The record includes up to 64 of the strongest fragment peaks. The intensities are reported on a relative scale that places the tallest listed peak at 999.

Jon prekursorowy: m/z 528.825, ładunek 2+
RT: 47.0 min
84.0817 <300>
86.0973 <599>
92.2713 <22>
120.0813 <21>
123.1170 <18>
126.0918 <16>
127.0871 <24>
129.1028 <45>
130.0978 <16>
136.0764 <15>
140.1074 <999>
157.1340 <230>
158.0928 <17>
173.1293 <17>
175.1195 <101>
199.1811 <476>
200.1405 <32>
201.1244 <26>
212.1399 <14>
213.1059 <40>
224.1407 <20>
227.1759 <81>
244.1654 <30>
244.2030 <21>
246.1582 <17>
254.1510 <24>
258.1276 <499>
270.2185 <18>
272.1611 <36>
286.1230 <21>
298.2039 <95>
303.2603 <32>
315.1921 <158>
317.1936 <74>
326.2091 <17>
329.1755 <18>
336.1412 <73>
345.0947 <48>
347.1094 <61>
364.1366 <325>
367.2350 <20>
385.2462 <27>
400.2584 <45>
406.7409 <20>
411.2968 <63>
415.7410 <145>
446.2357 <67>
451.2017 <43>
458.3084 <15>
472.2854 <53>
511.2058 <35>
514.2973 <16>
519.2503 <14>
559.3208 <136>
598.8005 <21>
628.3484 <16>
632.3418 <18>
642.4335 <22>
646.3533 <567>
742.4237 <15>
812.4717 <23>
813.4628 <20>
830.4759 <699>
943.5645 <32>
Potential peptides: {"LIK[+56.0262]SLEAAR": "90%"}
Modifications: propionylation on K3
Calculated mass: 1055.6339 Da
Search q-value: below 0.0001
From protein: Eukaryotic peptide chain release factor subunit 1 (ETF1, P62495)
Species: Homo sapiens
Measured neutral mass: 1055.635 Da
Order not fixed by the main ion series: none
Identified fragments:
175.1195	y(1)
246.1582	y(2)
317.1936	y(3)
446.2357	y(4)
559.3208	y(5)
646.3533	y(6)
830.4759	y(7)
415.7410	y(7)²⁺
943.5645	y(8)
472.2854	y(8)²⁺
227.1759	b(2)
411.2968	b(3)
158.0928	y(1)-NH3
628.3484	y(6)-H2O
812.4717	y(7)-H2O
199.1811	a(2)
173.1293	int(SL-CO)
201.1244	int(SL)
244.1654	int(K[+56.0262]S-CO)
254.1510	int(K[+56.0262]S-H2O)
272.1611	int(K[+56.0262]S)
367.2350	int(IK[+56.0262]S-H2O)
385.2462	int(IK[+56.0262]S)
86.0973	imm. L/I

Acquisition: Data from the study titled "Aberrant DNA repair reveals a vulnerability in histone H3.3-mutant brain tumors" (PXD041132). The sample originates from Homo sapiens. Recorded for this sample: strain: U2OS; material: cells (histone gel bands from total extract). Protein cleavage by trypsin. The measurements used Q Exactive HF as the mass spectrometer and HCD for fragmentation.